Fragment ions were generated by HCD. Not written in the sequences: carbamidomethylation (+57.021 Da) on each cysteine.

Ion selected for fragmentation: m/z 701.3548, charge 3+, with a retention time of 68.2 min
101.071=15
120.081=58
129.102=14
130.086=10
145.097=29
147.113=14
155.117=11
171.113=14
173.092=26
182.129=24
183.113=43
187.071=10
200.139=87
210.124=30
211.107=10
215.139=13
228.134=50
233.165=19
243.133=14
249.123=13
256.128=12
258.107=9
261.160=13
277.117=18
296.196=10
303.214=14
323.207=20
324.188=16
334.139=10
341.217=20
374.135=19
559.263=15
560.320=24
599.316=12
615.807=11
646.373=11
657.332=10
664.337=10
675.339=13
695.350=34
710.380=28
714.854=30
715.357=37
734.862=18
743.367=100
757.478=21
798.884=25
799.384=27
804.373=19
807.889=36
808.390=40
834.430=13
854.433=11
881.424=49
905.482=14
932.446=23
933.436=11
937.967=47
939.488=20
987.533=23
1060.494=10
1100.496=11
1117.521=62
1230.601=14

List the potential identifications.
QVIFEGPTLGQQEDQERK [very high]

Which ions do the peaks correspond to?
101.071 a1, 120.081 imm(F), 129.102 y1-H2O, 130.086 y1-NH3, 147.113 y1, 171.113 internal LG, 187.071 internal EG, 200.139 a2, 210.124 b2-H2O, 211.107 b2-NH3, 215.139 internal TL, 228.134 b2, 233.165 internal IF-CO, 249.123 internal FE-CO, 256.128 internal GPT, 258.107 internal QE, 261.160 internal IF, 277.117 internal FE, 303.214 y2, 323.207 b3-H2O, 324.188 b3-NH3, 334.139 internal FEG, 341.217 b3, 559.263 y9(2+), 560.320 y4, 599.316 b5-H2O, 615.807 y10(2+), 657.332 b6-NH3, 675.339 y5, 695.350 parent-H2O(3+), 714.854 y12(2+), 715.357 y12(2+) 13C, 734.862 y13-NH3(2+), 743.367 y13(2+), 798.884 y14-H2O(2+), 799.384 y14-NH3(2+), 804.373 y6, 807.889 y14(2+), 808.390 y14(2+) 13C, 854.433 b8-H2O, 881.424 y15(2+), 932.446 y7, 937.967 y16(2+), 1060.494 y8, 1100.496 y9-NH3, 1117.521 y9, 1230.601 y10